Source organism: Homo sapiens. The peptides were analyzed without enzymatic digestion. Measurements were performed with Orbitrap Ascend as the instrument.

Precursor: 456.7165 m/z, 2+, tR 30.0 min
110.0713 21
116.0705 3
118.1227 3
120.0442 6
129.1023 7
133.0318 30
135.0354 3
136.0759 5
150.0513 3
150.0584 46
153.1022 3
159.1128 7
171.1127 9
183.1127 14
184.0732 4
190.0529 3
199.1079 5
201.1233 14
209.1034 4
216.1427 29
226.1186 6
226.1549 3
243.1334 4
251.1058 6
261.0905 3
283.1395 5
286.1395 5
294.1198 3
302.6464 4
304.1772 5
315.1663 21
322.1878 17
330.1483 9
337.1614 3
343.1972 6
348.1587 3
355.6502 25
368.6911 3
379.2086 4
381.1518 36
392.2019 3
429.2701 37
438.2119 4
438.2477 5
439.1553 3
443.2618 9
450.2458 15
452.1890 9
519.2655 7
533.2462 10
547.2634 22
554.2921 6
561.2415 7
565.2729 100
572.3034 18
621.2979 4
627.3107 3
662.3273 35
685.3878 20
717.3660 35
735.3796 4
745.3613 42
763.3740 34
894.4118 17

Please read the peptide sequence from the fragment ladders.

Precursor m/z 456.7165 at 2+ works out to 911.418 Da neutral mass.

Reading from the C-terminal end, the y series starts at water plus a proton (19.018):
y1 150.0584: +131.0406 = M
y2 251.1058: +101.0474 = T
y3 348.1587: +97.0529 = P
Last y ion to whole peptide (MH+): 564.27 = a gap that this step does not resolve

The b ladder begins at 1.007 (a proton) and is read from the N-terminus:
b? 322.1878: +321.1805 = a gap that this step does not resolve
b? 379.2086: +57.0208 = G
b? 450.2458: +71.0372 = A
b? 565.2729: +115.0271 = D
b? 662.3273: +97.0544 = P
b? 763.3740: +101.0467 = T
Taking water and the last b ion from MH+ leaves 131.04 = M

What the steps support is [gap 321.1805]GADPTM; they leave the rest open.

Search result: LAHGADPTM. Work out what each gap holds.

LAH weighs 321.180, for the gap of 321.1805.
Total: 911.417 Da calculated, 911.418 Da from the precursor.

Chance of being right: 99%
Peak assignments: y1 150.0584, y2 251.1058, y3 348.1587, b3 322.1878, b4 379.2086, b5 450.2458, b6 565.2729, b6++ 283.1395, b7 662.3273, b8 763.3740, y3-H2O 330.1483, y7-H2O++ 355.6502, b3-H2O 304.1772, b6-H2O 547.2634, b8-H2O 745.3613, a8 735.3796, internal PT-CO 171.1127, internal PT 199.1079, internal AH 209.1034, internal AHGA 337.1614, internal HGAD 381.1518, H immonium 110.0713